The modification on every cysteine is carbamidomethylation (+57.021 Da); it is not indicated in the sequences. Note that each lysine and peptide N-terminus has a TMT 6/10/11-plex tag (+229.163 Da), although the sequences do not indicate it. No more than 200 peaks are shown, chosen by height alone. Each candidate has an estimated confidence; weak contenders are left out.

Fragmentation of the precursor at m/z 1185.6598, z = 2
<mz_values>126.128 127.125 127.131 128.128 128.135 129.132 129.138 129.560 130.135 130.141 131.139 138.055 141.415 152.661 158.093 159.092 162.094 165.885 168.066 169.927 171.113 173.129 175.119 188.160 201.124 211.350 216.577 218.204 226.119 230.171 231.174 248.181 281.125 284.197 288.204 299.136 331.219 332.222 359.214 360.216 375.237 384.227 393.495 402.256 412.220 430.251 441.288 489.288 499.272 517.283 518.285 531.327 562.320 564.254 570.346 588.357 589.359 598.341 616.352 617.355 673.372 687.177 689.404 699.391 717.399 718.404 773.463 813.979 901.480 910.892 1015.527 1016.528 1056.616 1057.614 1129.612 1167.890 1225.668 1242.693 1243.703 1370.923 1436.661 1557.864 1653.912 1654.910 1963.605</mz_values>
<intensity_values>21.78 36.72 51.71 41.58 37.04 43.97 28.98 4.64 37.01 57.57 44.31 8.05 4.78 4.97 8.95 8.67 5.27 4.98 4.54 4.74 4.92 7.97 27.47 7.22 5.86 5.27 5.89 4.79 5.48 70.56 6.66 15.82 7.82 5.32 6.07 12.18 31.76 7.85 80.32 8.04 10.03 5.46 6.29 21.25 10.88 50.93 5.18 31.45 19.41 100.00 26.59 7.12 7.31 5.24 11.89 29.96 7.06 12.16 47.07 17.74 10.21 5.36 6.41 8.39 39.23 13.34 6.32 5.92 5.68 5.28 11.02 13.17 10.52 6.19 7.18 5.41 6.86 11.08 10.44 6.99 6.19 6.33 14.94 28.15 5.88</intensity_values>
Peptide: EASVTPSNLWGGQGLLGVSIR
Confidence: firm, 99%
Could also be: none in contention
Molecular formula: C102[13C]4H173N28[15N]O32
Error: +6.1 ppm
Explained intensity: 87%
Backbone bonds with an ion: 13 of 20
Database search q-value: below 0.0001
Source protein: Golgi reassembly-stacking protein 2 (Gorasp2, Q99JX3)
Location: 81-101
Neutral mass: 2369.305 Da
Order taken from the database: P6-S7, G11-L16, G17-V18
What each peak is: 126.128 = reporter ion, 127.125 = reporter ion, 127.131 = reporter ion, 128.128 = reporter ion, 128.135 = reporter ion, 129.132 = reporter ion, 129.138 = reporter ion, 130.135 = reporter ion, 130.141 = reporter ion, 131.139 = reporter ion, 158.093 = y_1-NH3, 159.092 = imm. W, 171.113 = int GL, 173.129 = int VT-CO, 175.119 = y_1, 201.124 = int VT, 230.171 = whole tag, 231.174 = whole tag 13C, 281.125 = int PSN-H2O, 284.197 = int GLL, 288.204 = y_2, 299.136 = int PSN, 331.219 = a_1, 332.222 = a_1 13C, 359.214 = b_1, 360.216 = b_1 13C, 375.237 = y_3, 402.256 = a_2, 412.220 = int PSNL, 430.251 = b_2, 489.288 = a_3, 499.272 = b_3-H2O, 517.283 = b_3, 518.285 = b_3 13C, 531.327 = y_5, 588.357 = a_4, 589.359 = a_4 13C, 598.341 = b_4-H2O, 616.352 = b_4, 617.355 = b_4 13C, 689.404 = a_5, 699.391 = b_5-H2O, 717.399 = b_5, 718.404 = b_5 13C, 901.480 = b_7, 1015.527 = b_8, 1016.528 = b_8 13C, 1056.616 = y_11, 1057.614 = y_11 13C, 1225.668 = y_12-NH3, 1242.693 = y_12, 1243.703 = y_12 13C, 1653.912 = y_16, 1654.910 = y_16 13C

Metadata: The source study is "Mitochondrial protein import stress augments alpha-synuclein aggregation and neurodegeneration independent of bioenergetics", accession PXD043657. Source species: Mus musculus. Triton X-100 insoluble spinal cord fraction, EasyPep trypsin/Lys-C digestion, TMT labelling, pooled, high-pH reversed-phase fractionation into 8 fractions, 135 min nanoLC gradient, Orbitrap Fusion Lumos, MS2 at 50k resolution. The sample: material: spinal cord, Triton X-100 insoluble fraction; extract: 0.5% Triton X-100 insoluble fraction. For digestion, trypsin was used. The mass spectrometer was Orbitrap Fusion Lumos.